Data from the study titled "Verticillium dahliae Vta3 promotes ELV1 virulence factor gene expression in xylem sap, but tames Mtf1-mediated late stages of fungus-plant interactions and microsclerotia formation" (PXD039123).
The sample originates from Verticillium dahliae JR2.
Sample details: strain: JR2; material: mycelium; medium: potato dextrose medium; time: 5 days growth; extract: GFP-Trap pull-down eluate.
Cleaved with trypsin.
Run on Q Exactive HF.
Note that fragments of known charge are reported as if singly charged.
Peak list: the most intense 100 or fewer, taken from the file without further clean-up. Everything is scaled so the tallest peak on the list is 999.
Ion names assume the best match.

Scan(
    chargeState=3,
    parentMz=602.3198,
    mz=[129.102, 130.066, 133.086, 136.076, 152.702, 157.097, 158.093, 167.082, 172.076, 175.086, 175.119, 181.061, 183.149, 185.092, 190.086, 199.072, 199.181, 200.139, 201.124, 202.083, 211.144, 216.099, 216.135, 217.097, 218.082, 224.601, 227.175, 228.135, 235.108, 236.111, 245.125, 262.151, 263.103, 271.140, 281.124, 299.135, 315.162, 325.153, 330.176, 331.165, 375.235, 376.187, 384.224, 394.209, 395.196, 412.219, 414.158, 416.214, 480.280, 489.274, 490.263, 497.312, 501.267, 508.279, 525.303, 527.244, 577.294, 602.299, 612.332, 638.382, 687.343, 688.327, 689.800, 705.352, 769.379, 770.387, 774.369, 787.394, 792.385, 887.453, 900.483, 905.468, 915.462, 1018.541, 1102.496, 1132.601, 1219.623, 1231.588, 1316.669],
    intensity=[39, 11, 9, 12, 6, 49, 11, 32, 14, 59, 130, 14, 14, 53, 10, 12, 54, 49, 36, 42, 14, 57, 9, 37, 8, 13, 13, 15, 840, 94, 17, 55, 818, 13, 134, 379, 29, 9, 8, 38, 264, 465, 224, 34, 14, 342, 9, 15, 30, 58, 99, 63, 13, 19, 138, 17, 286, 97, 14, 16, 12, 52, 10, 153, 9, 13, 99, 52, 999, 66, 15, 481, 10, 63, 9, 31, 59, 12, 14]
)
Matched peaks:
| m/z | ion |
|---|---|
| 175.119 | y1 |
| 262.151 | y2 |
| 375.235 | y3 |
| 490.263 | y4 |
| 577.294 | y5 |
| 705.352 | y6 |
| 792.385 | y7 |
| 905.468 | y8 |
| 1132.601 | y10 |
| 1219.623 | y11 |
| 1316.669 | y12 |
| 263.103 | b2 |
| 376.187 | b3 |
| 489.274 | b4 |
| 787.394 | b7 |
| 900.483 | b8 |
| 158.093 | y1-NH3 |
| 245.125 | y2-NH3 |
| 687.343 | y6-H2O |
| 688.327 | y6-NH3 |
| 774.369 | y7-H2O |
| 887.453 | y8-H2O |
| 501.267 | y9-NH3++ |
| 235.108 | a2 |
| 157.097 | PS-CO internal |
| 167.082 | PS-H2O internal |
| 183.149 | LP-CO internal |
| 185.092 | PS internal |
| 199.181 | LL-CO internal |
| 200.139 | NI-CO internal |
| 201.124 | IS internal |
| 202.083 | SN internal |
| 211.144 | LP internal |
| 216.099 | SQ internal |
| 227.175 | LL internal |
| 228.135 | NI internal |
| 281.124 | PSN-H2O internal |
| 299.135 | PSN internal |
| 412.219 | LPSN internal |
| 416.214 | ISQS internal |
| 525.303 | PSNII internal |
| 612.332 | PSNIIS internal |
| 236.111 | a2 iso1 |
Sequence: DFLLPSNIISQSDLSR
Match confidence: firm
Elemental formula: C79H129N21O27
Theoretical neutral mass: 1803.9367 Da
Precursor mass error: +0.5 ppm
Explained intensity: 87%
Neutral mass: 1803.938 Da
Order not shown by the fragments: D1-F2